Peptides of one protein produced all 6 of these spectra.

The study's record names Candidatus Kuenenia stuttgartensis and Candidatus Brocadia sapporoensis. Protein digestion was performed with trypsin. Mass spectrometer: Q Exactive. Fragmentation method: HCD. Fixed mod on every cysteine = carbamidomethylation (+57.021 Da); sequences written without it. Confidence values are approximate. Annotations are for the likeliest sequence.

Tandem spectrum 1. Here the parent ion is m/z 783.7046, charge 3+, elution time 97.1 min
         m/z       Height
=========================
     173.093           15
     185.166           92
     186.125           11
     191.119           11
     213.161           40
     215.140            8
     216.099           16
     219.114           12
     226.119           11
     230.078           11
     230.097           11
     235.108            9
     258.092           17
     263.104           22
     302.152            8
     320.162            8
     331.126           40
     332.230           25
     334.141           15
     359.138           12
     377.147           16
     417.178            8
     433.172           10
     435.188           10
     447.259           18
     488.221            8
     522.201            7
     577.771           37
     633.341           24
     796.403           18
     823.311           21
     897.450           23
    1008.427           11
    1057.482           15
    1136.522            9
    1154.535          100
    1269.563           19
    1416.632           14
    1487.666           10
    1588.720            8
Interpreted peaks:
ion	m/z
AT internal	173.093
a_2	185.166
GK internal	186.125
FA-CO internal	191.119
b_2	213.161
LT internal	215.140
TN internal	216.099
FA internal	219.114
ND internal	230.078
PC-CO internal	230.097
DF-CO internal	235.108
PC internal	258.092
DF internal	263.104
FAT-H2O internal	302.152
FAT internal	320.162
TND internal	331.126
y_3	332.230
DFA internal	334.141
PCT internal	359.138
NDF internal	377.147
DFAT internal	435.188
y_4	447.259
PCTY internal	522.201
y_9^2	577.771
y_5	633.341
y_6	796.403
PCTYWD internal	823.311
y_7	897.450
y_8	1057.482
y_9-H2O	1136.522
y_9	1154.535
y_10	1269.563
y_11	1416.632
y_12	1487.666
y_13	1588.720
Peptide matches:
- VLTNDFATAFDPCTYWDGKK	secure

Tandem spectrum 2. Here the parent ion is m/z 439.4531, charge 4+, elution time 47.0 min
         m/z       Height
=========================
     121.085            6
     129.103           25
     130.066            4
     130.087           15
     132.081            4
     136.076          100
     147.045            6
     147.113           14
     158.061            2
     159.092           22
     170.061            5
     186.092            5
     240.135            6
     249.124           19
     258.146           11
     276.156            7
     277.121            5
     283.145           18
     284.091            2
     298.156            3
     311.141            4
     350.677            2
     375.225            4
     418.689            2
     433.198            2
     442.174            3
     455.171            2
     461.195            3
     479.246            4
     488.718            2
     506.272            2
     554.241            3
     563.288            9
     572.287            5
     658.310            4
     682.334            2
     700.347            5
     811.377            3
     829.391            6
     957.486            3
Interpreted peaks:
ion	m/z
y_1-H2O	129.103
y_1-NH3	130.087
Y immonium	136.076
y_1	147.113
W immonium	159.092
FE-CO internal	249.124
y_2-H2O	258.146
y_2	276.156
FE internal	277.121
a_2	283.145
b_2	311.141
y_6^2	350.677
y_3	375.225
EHGM internal	455.171
y_8^2	479.246
y_5	563.288
y_9^2	572.287
y_11^2	658.310
y_6-H2O	682.334
y_6	700.347
y_7-H2O	811.377
y_7	829.391
y_8	957.486
Peptide matches:
- YFEGDWKEHGMVEK	secure

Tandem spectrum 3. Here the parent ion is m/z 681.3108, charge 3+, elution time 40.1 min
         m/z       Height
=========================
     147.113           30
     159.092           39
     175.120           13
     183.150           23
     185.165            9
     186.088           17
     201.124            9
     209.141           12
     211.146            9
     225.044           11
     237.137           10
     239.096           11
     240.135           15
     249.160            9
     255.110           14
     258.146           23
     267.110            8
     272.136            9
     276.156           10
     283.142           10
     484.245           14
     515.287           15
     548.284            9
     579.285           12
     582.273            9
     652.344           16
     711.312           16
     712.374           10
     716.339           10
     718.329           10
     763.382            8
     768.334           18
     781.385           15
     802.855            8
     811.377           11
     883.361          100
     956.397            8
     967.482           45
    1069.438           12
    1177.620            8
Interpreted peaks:
ion	m/z
y_1	147.113
W immonium	159.092
b_2-NH3	255.110
y_2-H2O	258.146
EH internal	267.110
b_2	272.136
y_2	276.156
y_5-CH4SO	515.287
y_5	579.285
b_4	582.273
y_6-CH4SO	652.344
b_5	711.312
y_6	716.339
b_6	768.334
y_7-CH4SO	781.385
b_7	883.361
b_8	1069.438
Peptide matches:
- DRYFEGDWKEHGM[Oxidation]VEK	secure

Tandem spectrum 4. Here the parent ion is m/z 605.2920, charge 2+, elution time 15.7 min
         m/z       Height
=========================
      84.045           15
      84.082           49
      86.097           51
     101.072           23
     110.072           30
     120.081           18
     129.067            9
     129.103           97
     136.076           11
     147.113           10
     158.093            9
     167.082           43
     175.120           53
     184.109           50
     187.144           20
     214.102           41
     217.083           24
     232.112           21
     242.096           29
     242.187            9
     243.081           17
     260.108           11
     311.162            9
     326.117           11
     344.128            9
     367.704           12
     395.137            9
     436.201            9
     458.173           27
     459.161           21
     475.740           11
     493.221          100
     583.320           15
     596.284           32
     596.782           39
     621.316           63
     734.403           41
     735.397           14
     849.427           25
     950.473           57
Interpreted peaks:
ion	m/z
Q-NH3 immonium	84.045
K-NH3 immonium	84.082
L/I immonium	86.097
a_1	101.072
y_1-NH3	158.093
y_1	175.120
TD internal	217.083
a_2	232.112
b_2-H2O	242.096
LK internal	242.187
b_2-NH3	243.081
b_2	260.108
y_5^2	311.162
b_3-NH3	344.128
y_6^2	367.704
y_3	436.201
b_4-H2O	458.173
b_4-NH3	459.161
y_8^2	475.740
y_4	493.221
precursor-H2O^2	596.284
precursor-NH3^2	596.782
y_5	621.316
y_6	734.403
y_7	849.427
y_8	950.473
Peptide matches:
- QMTDLKGTCR	secure

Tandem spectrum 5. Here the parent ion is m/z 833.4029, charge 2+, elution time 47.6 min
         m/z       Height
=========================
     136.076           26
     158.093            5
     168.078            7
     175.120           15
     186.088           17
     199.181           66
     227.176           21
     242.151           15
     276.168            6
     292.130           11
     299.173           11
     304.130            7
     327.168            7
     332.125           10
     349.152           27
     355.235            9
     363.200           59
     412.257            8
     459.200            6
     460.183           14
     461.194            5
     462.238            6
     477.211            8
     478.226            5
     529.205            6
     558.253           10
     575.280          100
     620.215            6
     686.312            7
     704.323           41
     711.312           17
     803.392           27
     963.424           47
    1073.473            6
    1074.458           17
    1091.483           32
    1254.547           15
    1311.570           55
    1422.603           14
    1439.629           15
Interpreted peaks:
ion	m/z
Y immonium	136.076
y_1-NH3	158.093
y_1	175.120
QG internal	186.088
a_2	199.181
b_2	227.176
IQ internal	242.151
y_2	276.168
YQ internal	292.130
IQG internal	299.173
QGY internal	349.152
b_3	355.235
y_3	363.200
b_4	412.257
IQGY internal	462.238
QGYQ internal	477.211
y_4	478.226
y_5-NH3	558.253
y_5	575.280
y_6-H2O	686.312
y_6	704.323
y_12-H2O^2	711.312
y_7	803.392
y_8	963.424
y_9-H2O	1073.473
y_9-NH3	1074.458
y_9	1091.483
y_10	1254.547
y_11	1311.570
y_12-NH3	1422.603
y_12	1439.629
Peptide matches:
- IIQGYQCVEPDSTR	secure

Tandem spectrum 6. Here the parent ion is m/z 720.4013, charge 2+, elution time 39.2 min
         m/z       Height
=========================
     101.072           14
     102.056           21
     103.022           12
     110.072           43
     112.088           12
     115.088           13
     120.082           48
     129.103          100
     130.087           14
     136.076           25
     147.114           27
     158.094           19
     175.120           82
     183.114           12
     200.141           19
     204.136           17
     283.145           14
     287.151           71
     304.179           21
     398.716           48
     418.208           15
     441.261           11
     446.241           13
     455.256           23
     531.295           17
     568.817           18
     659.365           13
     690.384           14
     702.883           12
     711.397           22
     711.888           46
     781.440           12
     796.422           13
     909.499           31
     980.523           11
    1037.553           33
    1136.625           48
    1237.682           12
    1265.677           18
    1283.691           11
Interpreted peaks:
ion	m/z
E immonium	102.056
H immonium	110.072
R-NH3 immonium	112.088
F immonium	120.082
y_1-NH3	158.094
y_1	175.120
b_2-NH3	287.151
b_2	304.179
b_8^2	398.716
y_4	418.208
y_9-H2O^2	446.241
b_9^2	455.256
b_5	531.295
b_12^2	568.817
b_7	659.365
precursor-H2O^2	711.397
precursor-NH3^2	711.888
y_7	781.440
b_8	796.422
b_9	909.499
y_10	980.523
y_11	1037.553
b_12	1136.625
a_13	1237.682
b_13	1265.677
Peptide matches:
- FRVGAGAHLLGGER	secure

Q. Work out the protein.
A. Hydrazine synthase subunit alpha (kuste2861, Q1Q0T2, Kuenenia stuttgartiensis).

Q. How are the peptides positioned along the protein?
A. VLTNDFATAFDPCTYWDGKK (98-117), QMTDLKGTCR (144-153), DRYFEGDWKEHGMVEK (174-189), YFEGDWKEHGMVEK (176-189), IIQGYQCVEPDSTR (491-504), FRVGAGAHLLGGER (505-518).

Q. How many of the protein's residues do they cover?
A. 9% (74 of 809 residues).